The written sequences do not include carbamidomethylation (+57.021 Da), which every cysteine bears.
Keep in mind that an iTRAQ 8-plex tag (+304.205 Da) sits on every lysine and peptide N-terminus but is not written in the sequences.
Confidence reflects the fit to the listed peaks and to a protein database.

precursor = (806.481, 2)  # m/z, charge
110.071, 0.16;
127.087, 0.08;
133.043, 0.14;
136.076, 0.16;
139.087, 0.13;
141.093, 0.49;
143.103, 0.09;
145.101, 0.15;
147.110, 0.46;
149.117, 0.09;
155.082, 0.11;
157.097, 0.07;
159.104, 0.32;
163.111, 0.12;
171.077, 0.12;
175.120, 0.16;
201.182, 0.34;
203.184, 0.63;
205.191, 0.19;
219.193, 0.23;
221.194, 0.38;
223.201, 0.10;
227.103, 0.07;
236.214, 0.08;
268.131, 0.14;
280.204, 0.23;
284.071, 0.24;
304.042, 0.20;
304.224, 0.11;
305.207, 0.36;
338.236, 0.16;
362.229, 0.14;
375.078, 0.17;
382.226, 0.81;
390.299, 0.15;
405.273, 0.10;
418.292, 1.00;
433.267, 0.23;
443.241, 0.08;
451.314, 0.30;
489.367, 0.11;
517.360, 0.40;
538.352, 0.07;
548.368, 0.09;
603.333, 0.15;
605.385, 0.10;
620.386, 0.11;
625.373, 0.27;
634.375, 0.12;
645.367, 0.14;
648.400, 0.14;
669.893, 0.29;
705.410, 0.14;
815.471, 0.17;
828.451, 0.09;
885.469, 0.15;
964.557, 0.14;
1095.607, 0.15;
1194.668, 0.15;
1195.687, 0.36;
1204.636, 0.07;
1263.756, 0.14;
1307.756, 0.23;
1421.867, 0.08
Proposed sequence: LVMPELSSK
Match confidence: good
Modified residues: only the fixed ones | Explained intensity: 25% | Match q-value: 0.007 | Measured neutral mass: 1610.947 Da | Residues the ladder does not order: P4-L6
Assigned peaks: {"b1": 418.292, "b2": 517.360, "intact tag": 305.207, "y1": 451.314, "y3": 625.373, "y7": 1095.607, "a1": 390.299, "y8": 1194.668, "b3": 648.400, "y6": 964.557, "a2": 489.367, "y2": 538.352}

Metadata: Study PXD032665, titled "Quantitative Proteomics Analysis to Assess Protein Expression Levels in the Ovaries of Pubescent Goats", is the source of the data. Species sampled: Capra hircus. Experimental condition: strain: Anhui white goat; material: ovary; itraq mix: prepubertal and pubertal ovaries. The peptides come from proteins digested with trypsin. The instrument used was Q Exactive HF.